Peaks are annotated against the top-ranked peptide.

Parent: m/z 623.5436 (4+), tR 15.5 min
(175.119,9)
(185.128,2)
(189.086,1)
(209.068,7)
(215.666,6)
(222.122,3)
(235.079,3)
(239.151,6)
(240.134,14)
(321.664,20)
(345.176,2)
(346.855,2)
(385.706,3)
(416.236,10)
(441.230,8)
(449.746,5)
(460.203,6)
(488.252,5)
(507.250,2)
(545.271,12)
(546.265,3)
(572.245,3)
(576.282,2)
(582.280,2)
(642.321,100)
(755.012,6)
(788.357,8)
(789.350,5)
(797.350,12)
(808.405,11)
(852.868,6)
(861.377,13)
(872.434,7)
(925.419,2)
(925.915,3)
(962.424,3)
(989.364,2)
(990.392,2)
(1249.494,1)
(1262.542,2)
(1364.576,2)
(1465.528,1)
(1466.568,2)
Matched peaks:
y_1 +R 175.119
y_4 +PSE 488.252
y_5 +G 545.271
y_6 +P 642.321
y_6^2+ 321.664
y_7^2+ +K 385.706
y_8^2+ +Q 449.746
y_9^2+ +D 507.250
y_22^3+ 788.357
b_3 +KTD 345.176
b_4 +D 460.203
b_9 962.424
b_15^2+ 797.350
b_16^2+ +Q 861.377
b_17^2+ +K 925.419
y_8-NH3^2+ 441.230
b_16-NH3^2+ 852.868
internal-ST 189.086
b_17^2+ isotope 925.915
Match: KTDDGSTEKSKDADDQKPGPSER
P(correct): 99%
Modifications: none
Error: -0.7 ppm
Matched intensity: 68%
Cleavages seen: 11 of 22
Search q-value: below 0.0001
Observed mass: 2490.145 Da
Stretches of unproven order: T2-D3, G5-K9, S10-D14, P20-E22

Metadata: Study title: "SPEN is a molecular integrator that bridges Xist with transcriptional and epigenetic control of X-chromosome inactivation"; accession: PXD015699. The biological source of the sample is Mus musculus. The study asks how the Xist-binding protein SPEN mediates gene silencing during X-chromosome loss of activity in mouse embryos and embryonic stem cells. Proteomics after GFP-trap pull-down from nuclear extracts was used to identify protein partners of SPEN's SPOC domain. Experimental condition: material: nuclear extract; extract: GFP-trap immunoprecipitate. The digestion used trypsin. Spectra from Q Exactive HF-X, fragmentation method HCD.